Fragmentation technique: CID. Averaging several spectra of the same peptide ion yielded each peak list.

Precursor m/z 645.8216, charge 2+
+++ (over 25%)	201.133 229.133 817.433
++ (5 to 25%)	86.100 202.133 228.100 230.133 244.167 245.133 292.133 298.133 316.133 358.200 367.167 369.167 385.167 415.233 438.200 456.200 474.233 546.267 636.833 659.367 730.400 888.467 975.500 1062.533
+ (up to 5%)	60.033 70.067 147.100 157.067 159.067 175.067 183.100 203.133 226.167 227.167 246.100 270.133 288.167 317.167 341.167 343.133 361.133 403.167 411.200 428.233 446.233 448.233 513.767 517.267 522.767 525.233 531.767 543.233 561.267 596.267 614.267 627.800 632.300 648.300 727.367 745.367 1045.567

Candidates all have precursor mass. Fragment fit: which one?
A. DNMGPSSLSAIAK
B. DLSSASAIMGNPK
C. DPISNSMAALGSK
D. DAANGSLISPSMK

B
Per candidate, the matched b and y ions number 0 for A, 16 for B, 1 for C and 1 for D.

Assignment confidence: 99%
Peaks accounted for: [(70.067, "imm P"), (86.100, "imm L/I"), (244.167, "y2"), (245.133, "IM internal"), (288.167, "a3"), (298.133, "b3-H2O"), (358.200, "y3"), (385.167, "b4-H2O"), (403.167, "b4"), (415.233, "y4"), (446.233, "a5"), (456.200, "b5-H2O"), (474.233, "b5"), (522.767, "y11-H2O^2"), (531.767, "y11^2"), (543.233, "b6-H2O"), (546.267, "y5"), (561.267, "b6"), (614.267, "b7-H2O"), (632.300, "b7"), (636.833, "precursor-H2O^2"), (659.367, "y6"), (727.367, "b8-H2O"), (730.400, "y7"), (745.367, "b8"), (817.433, "y8"), (888.467, "y9"), (975.500, "y10"), (1062.533, "y11")]